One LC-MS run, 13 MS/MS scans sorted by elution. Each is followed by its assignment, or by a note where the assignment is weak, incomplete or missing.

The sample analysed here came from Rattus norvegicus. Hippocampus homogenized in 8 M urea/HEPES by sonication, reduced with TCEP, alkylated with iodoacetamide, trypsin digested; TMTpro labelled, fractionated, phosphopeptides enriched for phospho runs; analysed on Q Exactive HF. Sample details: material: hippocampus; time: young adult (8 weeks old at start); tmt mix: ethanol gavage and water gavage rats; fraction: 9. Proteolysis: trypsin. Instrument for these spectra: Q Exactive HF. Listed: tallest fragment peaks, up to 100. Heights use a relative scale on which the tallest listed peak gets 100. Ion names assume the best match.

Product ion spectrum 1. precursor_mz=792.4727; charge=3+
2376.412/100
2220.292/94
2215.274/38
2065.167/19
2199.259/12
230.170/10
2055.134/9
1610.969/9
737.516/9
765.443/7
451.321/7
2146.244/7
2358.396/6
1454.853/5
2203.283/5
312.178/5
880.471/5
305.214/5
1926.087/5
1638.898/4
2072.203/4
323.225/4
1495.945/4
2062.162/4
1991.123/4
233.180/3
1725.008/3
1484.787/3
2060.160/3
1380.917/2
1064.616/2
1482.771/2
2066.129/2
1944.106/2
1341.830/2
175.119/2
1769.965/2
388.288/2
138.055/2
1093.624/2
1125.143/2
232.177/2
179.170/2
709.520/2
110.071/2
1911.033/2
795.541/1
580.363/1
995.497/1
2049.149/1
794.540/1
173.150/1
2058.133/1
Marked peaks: 305.214 -> intact tag | 451.321 -> y1 | 580.363 -> y2 | 709.520 -> a1 | 737.516 -> b1 | 765.443 -> y4 | 794.540 -> b2 | 880.471 -> y5 | 995.497 -> y6 | 1380.917 -> b5 | 1495.945 -> b6 | 1610.969 -> b7 | 1638.898 -> y10 | 1725.008 -> b8
Best match: [TMTpro]-K[TMTpro]GPGK[TMTpro]N[Deamidated]DNAEK[TMTpro], 90%

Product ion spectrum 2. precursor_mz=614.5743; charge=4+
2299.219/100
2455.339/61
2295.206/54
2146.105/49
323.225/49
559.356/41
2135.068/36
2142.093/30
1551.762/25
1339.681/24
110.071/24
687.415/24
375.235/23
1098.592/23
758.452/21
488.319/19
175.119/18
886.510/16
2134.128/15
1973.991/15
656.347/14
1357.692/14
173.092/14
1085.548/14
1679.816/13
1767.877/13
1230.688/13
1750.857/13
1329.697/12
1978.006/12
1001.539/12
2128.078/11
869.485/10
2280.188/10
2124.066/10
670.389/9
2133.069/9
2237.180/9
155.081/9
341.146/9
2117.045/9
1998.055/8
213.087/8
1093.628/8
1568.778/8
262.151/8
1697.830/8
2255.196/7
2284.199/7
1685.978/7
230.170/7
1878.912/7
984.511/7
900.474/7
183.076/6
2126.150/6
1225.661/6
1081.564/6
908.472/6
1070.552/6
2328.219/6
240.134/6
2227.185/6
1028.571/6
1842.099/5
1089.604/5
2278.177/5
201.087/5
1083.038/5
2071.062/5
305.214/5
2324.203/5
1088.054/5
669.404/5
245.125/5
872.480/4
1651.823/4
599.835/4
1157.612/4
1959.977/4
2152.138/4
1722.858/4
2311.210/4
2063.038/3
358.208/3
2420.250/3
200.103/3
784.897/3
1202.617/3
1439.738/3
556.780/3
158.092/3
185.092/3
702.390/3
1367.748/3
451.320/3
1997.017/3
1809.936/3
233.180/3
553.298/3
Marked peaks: 110.071 -> immonium H | 158.092 -> y1-NH3 | 173.092 -> a2 | 175.119 -> y1 | 183.076 -> b2-H2O | 201.087 -> b2 | 245.125 -> y2-NH3 | 262.151 -> y2 | 305.214 -> intact tag | 341.146 -> int(PDQ) | 358.208 -> y3-NH3 | 375.235 -> y3 | 488.319 -> y4 | 559.356 -> y5 | 669.404 -> y6-H2O | 670.389 -> y6-NH3 | 687.415 -> y6 | 758.452 -> y7 | 869.485 -> y8-NH3 | 886.510 -> y8 | 984.511 -> y9-NH3 | 1001.539 -> y9 | 1081.564 -> y10-NH3 | 1098.592 -> y10 | 1202.617 -> b8-H2O | 1329.697 -> a9 | 1339.681 -> b9-H2O | 1357.692 -> b9 | 1551.762 -> b11-H2O | 1679.816 -> b12-H2O | 1697.830 -> b12 | 1750.857 -> b13-H2O | 1878.912 -> b14-H2O | 2063.038 -> b16-H2O | 2126.150 -> y16 | 2237.180 -> y17-H2O | 2255.196 -> y17
Best match: EAEK[TMTpro]LESEHPDQAQAILSR, 99%

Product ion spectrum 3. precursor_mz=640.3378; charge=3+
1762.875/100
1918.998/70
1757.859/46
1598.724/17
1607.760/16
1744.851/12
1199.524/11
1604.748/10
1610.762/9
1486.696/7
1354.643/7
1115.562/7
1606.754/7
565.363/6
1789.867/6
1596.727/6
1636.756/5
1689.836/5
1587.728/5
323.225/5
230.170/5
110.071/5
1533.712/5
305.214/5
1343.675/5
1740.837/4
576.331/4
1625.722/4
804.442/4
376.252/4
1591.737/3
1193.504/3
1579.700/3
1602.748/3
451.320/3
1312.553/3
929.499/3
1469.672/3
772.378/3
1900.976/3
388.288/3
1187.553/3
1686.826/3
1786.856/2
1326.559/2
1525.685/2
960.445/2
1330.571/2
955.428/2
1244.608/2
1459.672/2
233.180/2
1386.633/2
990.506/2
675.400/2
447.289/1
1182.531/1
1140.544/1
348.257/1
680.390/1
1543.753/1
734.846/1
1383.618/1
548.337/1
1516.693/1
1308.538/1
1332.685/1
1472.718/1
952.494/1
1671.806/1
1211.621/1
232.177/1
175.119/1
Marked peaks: none
Best match: unidentified

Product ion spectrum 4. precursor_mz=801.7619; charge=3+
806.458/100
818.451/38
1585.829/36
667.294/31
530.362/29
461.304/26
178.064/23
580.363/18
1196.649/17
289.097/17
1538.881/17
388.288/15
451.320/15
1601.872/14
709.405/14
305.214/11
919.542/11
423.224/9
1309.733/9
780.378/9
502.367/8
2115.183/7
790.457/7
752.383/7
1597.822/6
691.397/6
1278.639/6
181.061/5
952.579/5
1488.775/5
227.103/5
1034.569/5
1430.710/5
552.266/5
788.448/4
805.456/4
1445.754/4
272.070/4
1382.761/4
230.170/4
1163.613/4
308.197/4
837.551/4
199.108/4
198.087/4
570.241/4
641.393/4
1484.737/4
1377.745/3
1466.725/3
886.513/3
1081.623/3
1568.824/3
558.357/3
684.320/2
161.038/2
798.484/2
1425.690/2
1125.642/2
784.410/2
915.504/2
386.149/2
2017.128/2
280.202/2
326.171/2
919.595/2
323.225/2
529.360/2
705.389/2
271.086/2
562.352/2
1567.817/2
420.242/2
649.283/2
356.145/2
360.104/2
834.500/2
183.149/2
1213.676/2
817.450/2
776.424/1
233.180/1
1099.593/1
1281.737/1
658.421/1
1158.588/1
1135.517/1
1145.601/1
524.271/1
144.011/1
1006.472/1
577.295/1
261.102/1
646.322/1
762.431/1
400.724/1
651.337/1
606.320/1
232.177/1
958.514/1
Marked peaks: 199.108 -> int(PE-CO) | 227.103 -> int(PE) | 261.102 -> a2 | 271.086 -> b2-H2O | 272.070 -> b2-NH3 | 289.097 -> b2 | 305.214 -> intact tag | 308.197 -> int(PPI) | 326.171 -> int(PID) | 356.145 -> int(PEE) | 360.104 -> int(DED) | 386.149 -> b3 | 400.724 -> b4-H2O(2+) | 423.224 -> int(PPID) | 451.320 -> y1 | 502.367 -> int(PK[TMTpro]-CO) | 530.362 -> int(PK[TMTpro]) | 552.266 -> int(PPIDE) | 562.352 -> y2-H2O | 570.241 -> int(PIDED) | 580.363 -> y2 | 658.421 -> int(QPK[TMTpro]) | 667.294 -> int(PPIDED) | 691.397 -> y3-H2O | 709.405 -> y3 | 784.410 -> y11-H2O(2+) | 788.448 -> y4-H2O | 790.457 -> a4 | 806.458 -> y4 | 818.451 -> b4 | 837.551 -> int(PK[TMTpro]PPI) | 915.504 -> b5 | 919.542 -> y5 | 952.579 -> int(PK[TMTpro]PPID) | 1034.569 -> y6 | 1125.642 -> b7 | 1145.601 -> y7-H2O | 1163.613 -> y7 | 1278.639 -> y8 | 1466.725 -> b10-H2O | 1484.737 -> b10 | 1488.775 -> y10 | 1567.817 -> y11-H2O | 1568.824 -> y11-H2O M+1 | 1585.829 -> y11 | 1597.822 -> b11 | 2115.183 -> y13
Best match: C[Carbamidomethyl]QPK[TMTpro]PPIDEDLPEEK[TMTpro], 99%

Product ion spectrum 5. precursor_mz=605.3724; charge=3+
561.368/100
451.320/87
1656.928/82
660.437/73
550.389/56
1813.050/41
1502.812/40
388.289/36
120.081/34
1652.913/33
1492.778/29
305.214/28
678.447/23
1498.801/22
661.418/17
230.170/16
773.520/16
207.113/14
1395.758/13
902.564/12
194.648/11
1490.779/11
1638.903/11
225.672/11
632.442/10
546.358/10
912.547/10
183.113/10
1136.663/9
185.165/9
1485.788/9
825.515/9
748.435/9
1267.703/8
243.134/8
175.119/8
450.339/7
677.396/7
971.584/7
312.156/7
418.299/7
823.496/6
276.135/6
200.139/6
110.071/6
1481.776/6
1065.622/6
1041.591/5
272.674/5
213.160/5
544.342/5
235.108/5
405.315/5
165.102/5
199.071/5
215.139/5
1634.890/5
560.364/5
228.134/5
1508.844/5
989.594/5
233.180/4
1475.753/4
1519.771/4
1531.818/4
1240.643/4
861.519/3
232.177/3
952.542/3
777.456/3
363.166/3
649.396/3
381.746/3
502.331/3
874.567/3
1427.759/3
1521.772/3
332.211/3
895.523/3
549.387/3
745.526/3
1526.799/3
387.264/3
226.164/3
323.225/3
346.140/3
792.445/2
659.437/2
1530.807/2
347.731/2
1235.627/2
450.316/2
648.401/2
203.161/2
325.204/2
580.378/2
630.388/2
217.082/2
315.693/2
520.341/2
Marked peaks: 120.081 -> immonium F | 185.165 -> int(VL-CO) | 199.071 -> int(ES-H2O) | 200.139 -> int(QV-CO) | 207.113 -> int(SF-CO) | 213.160 -> int(VL) | 215.139 -> int(LE-CO) | 217.082 -> int(ES) | 226.164 -> y1(2+) | 228.134 -> int(QV) | 235.108 -> int(SF) | 243.134 -> int(LE) | 272.674 -> b2-NH3(2+) | 276.135 -> int(FQ) | 305.214 -> intact tag | 363.166 -> int(SFQ) | 387.264 -> b4(2+) | 405.315 -> a1 | 451.320 -> y1 | 544.342 -> b2-NH3 | 550.389 -> y2 | 561.368 -> b2 | 632.442 -> a3 | 660.437 -> b3 | 661.418 -> y3-NH3 | 678.447 -> y3 | 745.526 -> a4 | 773.520 -> b4 | 825.515 -> y4 | 874.567 -> a5 | 895.523 -> y5-NH3 | 902.564 -> b5 | 912.547 -> y5 | 971.584 -> b6-H2O | 989.594 -> b6 | 1041.591 -> y6 | 1136.663 -> b7
Best match: K[TMTpro]QVLESFQVK[TMTpro], 98%

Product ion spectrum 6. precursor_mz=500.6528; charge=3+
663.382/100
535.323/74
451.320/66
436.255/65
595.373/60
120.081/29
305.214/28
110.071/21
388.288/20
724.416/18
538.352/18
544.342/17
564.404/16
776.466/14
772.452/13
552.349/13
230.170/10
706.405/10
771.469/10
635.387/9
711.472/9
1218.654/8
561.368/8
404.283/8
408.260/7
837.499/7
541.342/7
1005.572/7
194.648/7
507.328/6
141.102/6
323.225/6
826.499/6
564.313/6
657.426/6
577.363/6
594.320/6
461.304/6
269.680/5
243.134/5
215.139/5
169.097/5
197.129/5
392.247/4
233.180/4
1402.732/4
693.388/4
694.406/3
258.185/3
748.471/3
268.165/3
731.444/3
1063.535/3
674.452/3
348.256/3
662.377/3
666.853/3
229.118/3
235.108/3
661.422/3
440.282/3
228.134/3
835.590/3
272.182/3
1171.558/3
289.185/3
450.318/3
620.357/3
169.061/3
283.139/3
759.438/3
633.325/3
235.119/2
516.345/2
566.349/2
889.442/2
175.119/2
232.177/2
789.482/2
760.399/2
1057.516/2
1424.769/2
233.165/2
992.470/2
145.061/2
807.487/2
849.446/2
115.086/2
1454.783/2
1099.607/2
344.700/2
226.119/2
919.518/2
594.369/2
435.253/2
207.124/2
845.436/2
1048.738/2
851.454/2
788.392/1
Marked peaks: 120.081 -> immonium F | 272.182 -> b2-H2O(2+) | 305.214 -> intact tag | 451.320 -> y1 | 544.342 -> b2-NH3 | 561.368 -> b2 | 564.404 -> y2 | 657.426 -> b3-NH3 | 661.422 -> int(K[TMTpro]LD) | 674.452 -> b3 | 711.472 -> y3 | 771.469 -> b4-H2O | 772.452 -> b4-NH3 | 789.482 -> b4 | 826.499 -> y4 | 919.518 -> b5-NH3
Best match: QK[TMTpro]LDFLK[TMTpro], 98%

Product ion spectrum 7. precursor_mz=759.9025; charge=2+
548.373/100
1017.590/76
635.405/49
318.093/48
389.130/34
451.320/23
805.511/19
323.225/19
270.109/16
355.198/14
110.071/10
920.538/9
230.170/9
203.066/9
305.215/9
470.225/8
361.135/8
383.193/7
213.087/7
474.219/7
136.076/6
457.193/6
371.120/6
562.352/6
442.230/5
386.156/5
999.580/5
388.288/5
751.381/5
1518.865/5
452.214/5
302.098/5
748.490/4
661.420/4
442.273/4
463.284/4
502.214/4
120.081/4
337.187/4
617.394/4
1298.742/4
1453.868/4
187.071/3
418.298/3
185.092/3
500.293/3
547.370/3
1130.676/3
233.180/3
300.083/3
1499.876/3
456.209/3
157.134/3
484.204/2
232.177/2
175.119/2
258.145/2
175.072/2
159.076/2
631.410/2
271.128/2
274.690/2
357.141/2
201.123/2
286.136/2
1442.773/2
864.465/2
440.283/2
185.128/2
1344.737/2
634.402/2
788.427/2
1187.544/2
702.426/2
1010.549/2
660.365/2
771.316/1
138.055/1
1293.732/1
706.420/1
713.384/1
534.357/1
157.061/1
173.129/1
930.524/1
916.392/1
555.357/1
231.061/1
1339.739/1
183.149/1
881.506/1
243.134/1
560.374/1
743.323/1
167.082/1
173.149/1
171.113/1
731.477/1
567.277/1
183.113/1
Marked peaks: 157.134 -> int(AL-CO) | 159.076 -> int(DA-CO) | 167.082 -> int(SP-H2O) | 171.113 -> int(GL) | 173.129 -> int(LS-CO) | 175.072 -> a2 | 183.113 -> int(LS-H2O) | 185.092 -> int(SP) | 185.128 -> int(AL) | 187.071 -> int(DA) | 201.123 -> int(LS) | 203.066 -> b2 | 213.087 -> int(PD) | 231.061 -> int(DD) | 258.145 -> int(GLS) | 270.109 -> int(PDG) | 300.083 -> b3-H2O | 302.098 -> int(DDA) | 305.215 -> intact tag | 318.093 -> b3 | 355.198 -> int(GLSP) | 361.135 -> a4 | 371.120 -> b4-H2O | 383.193 -> int(LPDG) | 389.130 -> b4 | 451.320 -> y1 | 470.225 -> int(PDGLS) | 474.219 -> a5 | 484.204 -> b5-H2O | 500.293 -> y7-H2O(2+) | 502.214 -> b5 | 548.373 -> y2 | 567.277 -> int(PDGLSP) | 617.394 -> y3-H2O | 635.405 -> y3 | 743.323 -> a8 | 748.490 -> y4 | 771.316 -> b8 | 805.511 -> y5 | 920.538 -> y6 | 999.580 -> y7-H2O | 1017.590 -> y7 | 1130.676 -> y8
Best match: SDDALPDGLSPK[TMTpro], 99%

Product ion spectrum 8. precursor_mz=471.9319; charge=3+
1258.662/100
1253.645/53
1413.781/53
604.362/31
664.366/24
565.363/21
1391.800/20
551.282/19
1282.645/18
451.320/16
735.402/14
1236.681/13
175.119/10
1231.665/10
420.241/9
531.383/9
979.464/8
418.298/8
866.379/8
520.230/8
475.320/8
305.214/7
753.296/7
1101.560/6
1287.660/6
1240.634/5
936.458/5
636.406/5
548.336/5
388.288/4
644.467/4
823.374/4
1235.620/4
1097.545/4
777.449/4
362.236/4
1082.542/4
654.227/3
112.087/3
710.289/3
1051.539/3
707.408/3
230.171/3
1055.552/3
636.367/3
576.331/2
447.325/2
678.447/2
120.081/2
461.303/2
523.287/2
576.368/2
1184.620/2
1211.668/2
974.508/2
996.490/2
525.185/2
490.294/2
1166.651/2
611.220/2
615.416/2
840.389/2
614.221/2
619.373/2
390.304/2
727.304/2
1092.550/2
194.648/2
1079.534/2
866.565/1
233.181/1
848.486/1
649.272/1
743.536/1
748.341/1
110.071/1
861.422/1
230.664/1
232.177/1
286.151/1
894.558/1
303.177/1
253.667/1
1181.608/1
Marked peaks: 112.087 -> immonium R-NH3 | 175.119 -> y1 | 286.151 -> y2-NH3 | 303.177 -> y2 | 305.214 -> intact tag | 390.304 -> a1 | 418.298 -> b1 | 520.230 -> y4 | 531.383 -> b2 | 644.467 -> b3 | 654.227 -> y5-NH3 | 743.536 -> b4 | 753.296 -> y6-NH3 | 866.379 -> y7-NH3 | 866.565 -> a5 | 894.558 -> b5 | 979.464 -> y8-NH3 | 996.490 -> y8 | 1413.781 -> p
Best match: [TMTpro]-LIIVEGC[Carbamidomethyl]QR and a sodium ion in place of a proton (+21.982 Da), position not fixed by the fragments, 40% or something unlisted, 60%

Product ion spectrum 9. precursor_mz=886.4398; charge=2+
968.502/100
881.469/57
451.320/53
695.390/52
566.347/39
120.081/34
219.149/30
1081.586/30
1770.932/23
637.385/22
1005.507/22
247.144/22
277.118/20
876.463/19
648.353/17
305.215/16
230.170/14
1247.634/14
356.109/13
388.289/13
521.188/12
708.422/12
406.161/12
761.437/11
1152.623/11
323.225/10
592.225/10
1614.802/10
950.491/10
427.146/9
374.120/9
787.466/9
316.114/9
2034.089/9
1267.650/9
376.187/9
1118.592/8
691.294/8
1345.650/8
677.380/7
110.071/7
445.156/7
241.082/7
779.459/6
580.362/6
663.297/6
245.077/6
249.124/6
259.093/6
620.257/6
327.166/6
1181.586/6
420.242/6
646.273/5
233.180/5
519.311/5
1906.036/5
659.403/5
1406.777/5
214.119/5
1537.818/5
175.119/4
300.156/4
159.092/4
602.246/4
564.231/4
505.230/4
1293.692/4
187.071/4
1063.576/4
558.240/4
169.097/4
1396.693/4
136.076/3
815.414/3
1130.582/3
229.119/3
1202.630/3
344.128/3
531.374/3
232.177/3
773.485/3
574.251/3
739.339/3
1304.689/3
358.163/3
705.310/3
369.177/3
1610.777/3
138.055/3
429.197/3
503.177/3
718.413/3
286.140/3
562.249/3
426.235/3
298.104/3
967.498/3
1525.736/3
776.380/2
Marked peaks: 120.081 -> immonium F | 159.092 -> immonium W | 187.071 -> int(DA) | 219.149 -> a2 | 241.082 -> int(EE-H2O) | 245.077 -> int(ED) | 247.144 -> b2 | 249.124 -> int(FE-CO) | 259.093 -> int(EE) | 277.118 -> int(FE) | 298.104 -> int(EDA-H2O) | 300.156 -> int(DAL) | 305.215 -> intact tag | 316.114 -> int(EDA) | 356.109 -> int(EED-H2O) | 374.120 -> int(EED) | 376.187 -> b3 | 406.161 -> int(FEE) | 429.197 -> int(EDAL) | 445.156 -> int(EEDA) | 451.320 -> y1 | 505.230 -> b4 | 521.188 -> int(FEED) | 566.347 -> y2 | 602.246 -> b5-H2O | 620.257 -> b5 | 663.297 -> a6 | 677.380 -> y3-H2O | 691.294 -> b6 | 695.390 -> y3 | 881.469 -> y4 | 950.491 -> y5-H2O | 968.502 -> y5 | 1063.576 -> y6-H2O | 1081.586 -> y6 | 1152.623 -> y7 | 1267.650 -> y8 | 1396.693 -> y9 | 1525.736 -> y10
Best match: VFEEDALSWEDK[TMTpro], 99%

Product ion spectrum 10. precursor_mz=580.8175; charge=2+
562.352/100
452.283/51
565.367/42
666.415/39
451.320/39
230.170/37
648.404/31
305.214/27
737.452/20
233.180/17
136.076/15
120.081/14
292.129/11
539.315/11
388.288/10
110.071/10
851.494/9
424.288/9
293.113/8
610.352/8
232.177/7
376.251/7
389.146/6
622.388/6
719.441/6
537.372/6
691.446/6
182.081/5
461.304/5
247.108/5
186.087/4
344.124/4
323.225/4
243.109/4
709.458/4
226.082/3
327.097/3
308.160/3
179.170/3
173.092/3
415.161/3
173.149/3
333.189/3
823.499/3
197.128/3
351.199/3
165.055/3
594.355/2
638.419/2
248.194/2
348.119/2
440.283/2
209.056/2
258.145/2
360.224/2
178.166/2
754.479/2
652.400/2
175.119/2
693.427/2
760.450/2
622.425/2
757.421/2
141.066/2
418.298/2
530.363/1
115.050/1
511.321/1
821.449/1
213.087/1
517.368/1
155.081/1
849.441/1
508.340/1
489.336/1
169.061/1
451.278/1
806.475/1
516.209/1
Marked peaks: 120.081 -> immonium F | 136.076 -> immonium Y | 182.081 -> y1 | 292.129 -> y2-H2O | 293.113 -> y2-NH3 | 305.214 -> intact tag | 424.288 -> a1 | 452.283 -> b1 | 537.372 -> a2 | 565.367 -> b2 | 638.419 -> a3 | 648.404 -> b3-H2O | 666.415 -> b3 | 709.458 -> a4 | 719.441 -> b4-H2O | 737.452 -> b4 | 823.499 -> a5 | 851.494 -> b5
Best match: [TMTpro]-FITANQY, 98%

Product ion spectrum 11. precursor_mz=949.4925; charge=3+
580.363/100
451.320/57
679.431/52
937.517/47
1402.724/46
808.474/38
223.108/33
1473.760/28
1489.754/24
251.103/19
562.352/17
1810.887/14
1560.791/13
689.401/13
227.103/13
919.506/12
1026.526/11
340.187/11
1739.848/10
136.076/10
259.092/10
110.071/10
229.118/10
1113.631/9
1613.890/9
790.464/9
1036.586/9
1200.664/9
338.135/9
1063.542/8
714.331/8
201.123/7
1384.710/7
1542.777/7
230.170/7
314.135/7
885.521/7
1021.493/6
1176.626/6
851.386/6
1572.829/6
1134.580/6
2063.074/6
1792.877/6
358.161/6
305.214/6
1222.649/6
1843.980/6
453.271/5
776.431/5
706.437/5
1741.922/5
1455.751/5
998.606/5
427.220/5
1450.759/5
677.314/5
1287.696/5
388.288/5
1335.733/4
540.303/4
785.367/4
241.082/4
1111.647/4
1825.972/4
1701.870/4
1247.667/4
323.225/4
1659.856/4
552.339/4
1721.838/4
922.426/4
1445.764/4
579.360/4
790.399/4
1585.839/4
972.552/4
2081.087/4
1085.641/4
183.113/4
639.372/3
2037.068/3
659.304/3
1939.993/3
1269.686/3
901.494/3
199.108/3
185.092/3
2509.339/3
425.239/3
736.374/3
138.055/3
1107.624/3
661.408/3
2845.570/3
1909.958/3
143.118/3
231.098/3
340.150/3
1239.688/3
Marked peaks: 110.071 -> immonium H | 136.076 -> immonium Y | 185.092 -> int(SP) | 199.108 -> int(PE-CO) | 201.123 -> int(LD-CO) | 223.108 -> a2 | 227.103 -> int(PE) | 229.118 -> int(LD) | 231.098 -> int(EE-CO) | 241.082 -> int(EE-H2O) | 251.103 -> b2 | 259.092 -> int(EE) | 305.214 -> intact tag | 314.135 -> int(SPE) | 338.135 -> b3 | 340.150 -> int(VEE-H2O) | 340.187 -> int(PEL) | 358.161 -> int(VEE) | 425.239 -> int(PVLD) | 427.220 -> int(SPEL) | 451.320 -> y1 | 453.271 -> int(PELI) | 552.339 -> int(PELIV) | 562.352 -> y2-H2O | 580.363 -> y2 | 659.304 -> b6-H2O | 677.314 -> b6 | 679.431 -> y3 | 689.401 -> int(PELIVH) | 790.399 -> b7 | 790.464 -> y4-H2O | 808.474 -> y4 | 919.506 -> y5-H2O | 937.517 -> y5 | 1026.526 -> b9 | 1036.586 -> y6 | 1107.624 -> y7 | 1222.649 -> b11 | 1335.733 -> b12 | 1450.759 -> b13 | 1721.838 -> b16-H2O | 1739.848 -> b16 | 1792.877 -> b17-H2O | 1810.887 -> b17 | 1909.958 -> b18 | 1939.993 -> y15-H2O | 2509.339 -> y20
Best match: SYSPELIVHPVLDSSDAVEEVEK[TMTpro], 99%

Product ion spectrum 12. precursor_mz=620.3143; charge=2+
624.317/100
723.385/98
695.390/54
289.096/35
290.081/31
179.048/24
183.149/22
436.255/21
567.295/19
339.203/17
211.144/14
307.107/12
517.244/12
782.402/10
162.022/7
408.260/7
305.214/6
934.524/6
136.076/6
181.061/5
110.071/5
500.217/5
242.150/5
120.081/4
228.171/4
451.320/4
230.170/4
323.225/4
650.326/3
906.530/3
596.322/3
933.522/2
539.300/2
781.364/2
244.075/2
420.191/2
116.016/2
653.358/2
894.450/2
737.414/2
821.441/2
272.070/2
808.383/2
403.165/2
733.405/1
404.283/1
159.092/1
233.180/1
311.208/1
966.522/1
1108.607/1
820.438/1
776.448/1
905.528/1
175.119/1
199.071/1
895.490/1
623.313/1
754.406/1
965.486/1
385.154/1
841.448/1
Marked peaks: 179.048 -> y1 | 183.149 -> int(PL-CO) | 211.144 -> int(PL) | 242.150 -> int(LQ) | 289.096 -> y2-H2O | 290.081 -> y2-NH3 | 305.214 -> intact tag | 307.107 -> y2 | 339.203 -> int(PLQ) | 403.165 -> y3-NH3 | 408.260 -> a1 | 420.191 -> y3 | 436.255 -> b1 | 500.217 -> y4-NH3 | 517.244 -> y4 | 539.300 -> a2 | 567.295 -> b2 | 596.322 -> a3 | 624.317 -> b3 | 695.390 -> a4 | 723.385 -> b4 | 820.438 -> b5 | 905.528 -> a6 | 933.522 -> b6
Best match: [TMTpro]-MMGVPLQC[Carbamidomethyl], 99%

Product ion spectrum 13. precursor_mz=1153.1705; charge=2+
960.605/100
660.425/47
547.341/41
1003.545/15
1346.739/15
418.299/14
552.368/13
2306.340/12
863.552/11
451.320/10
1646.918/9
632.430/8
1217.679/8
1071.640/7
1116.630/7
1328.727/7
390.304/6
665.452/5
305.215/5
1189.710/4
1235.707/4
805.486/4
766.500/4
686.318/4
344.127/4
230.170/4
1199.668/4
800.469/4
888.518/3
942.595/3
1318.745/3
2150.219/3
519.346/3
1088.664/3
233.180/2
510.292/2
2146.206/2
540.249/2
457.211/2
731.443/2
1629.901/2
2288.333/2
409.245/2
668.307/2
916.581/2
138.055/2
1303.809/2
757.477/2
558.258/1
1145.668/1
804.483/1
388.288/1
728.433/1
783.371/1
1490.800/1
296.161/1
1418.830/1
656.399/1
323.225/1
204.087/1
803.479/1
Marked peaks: 296.161 -> int(PPT) | 305.215 -> intact tag | 344.127 -> int(PMD) | 390.304 -> a1 | 409.245 -> int(PPTI) | 418.299 -> b1 | 451.320 -> y1 | 457.211 -> int(IPMD) | 510.292 -> int(PPTIT) | 519.346 -> a2 | 547.341 -> b2 | 552.368 -> y2 | 558.258 -> int(PMDLT) | 632.430 -> a3 | 660.425 -> b3 | 665.452 -> y3 | 686.318 -> int(PMDLTQ) | 757.477 -> b4 | 766.500 -> y4 | 863.552 -> y5 | 888.518 -> b5 | 942.595 -> y6-H2O | 960.605 -> y6 | 1003.545 -> b6 | 1071.640 -> y7-NH3 | 1088.664 -> y7 | 1116.630 -> b7 | 1189.710 -> y8 | 1199.668 -> b8-H2O | 1217.679 -> b8
Best match: [TMTpro]-IEIPMDLTQPPTITK[TMTpro], 99%